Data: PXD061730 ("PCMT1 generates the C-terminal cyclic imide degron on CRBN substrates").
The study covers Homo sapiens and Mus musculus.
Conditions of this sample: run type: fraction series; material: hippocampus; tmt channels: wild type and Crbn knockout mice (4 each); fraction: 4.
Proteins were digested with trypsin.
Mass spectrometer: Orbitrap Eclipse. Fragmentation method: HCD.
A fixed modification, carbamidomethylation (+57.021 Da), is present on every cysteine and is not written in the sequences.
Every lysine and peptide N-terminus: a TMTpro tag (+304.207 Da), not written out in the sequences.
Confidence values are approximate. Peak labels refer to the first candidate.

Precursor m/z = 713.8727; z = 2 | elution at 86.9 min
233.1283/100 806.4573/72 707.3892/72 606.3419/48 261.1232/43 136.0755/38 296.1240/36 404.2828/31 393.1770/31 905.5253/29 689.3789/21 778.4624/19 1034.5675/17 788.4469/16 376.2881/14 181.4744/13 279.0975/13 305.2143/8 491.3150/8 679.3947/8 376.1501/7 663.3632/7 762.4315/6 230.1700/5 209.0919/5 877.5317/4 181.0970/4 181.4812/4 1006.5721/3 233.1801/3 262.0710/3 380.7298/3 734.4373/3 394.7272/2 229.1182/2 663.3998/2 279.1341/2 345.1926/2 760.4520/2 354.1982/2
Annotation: {"y2": 296.1240, "y3": 393.1770, "b1": 404.2828, "b2": 491.3150, "b3": 606.3419, "b4": 707.3892, "b5": 806.4573, "b6": 905.5253, "b7": 1034.5675, "y2-17": 279.0975, "y3-17": 376.1501, "b4-18": 689.3789, "b5-18": 788.4469, "a1": 376.2881, "a4": 679.3947, "a5": 778.4624, "a6": 877.5317, "a7": 1006.5721, "internal-VE": 229.1182, "internal-PY-28": 233.1283, "internal-PY": 261.1232, "imm. Y": 136.0755, "cleaved tag": 305.2143}
Top candidate: VSDTVVEPYN, very strong, 99%
Calculated monoisotopic mass: 1425.7312 Da | Precursor error: -0.3 ppm | Bonds covered: 8 of 9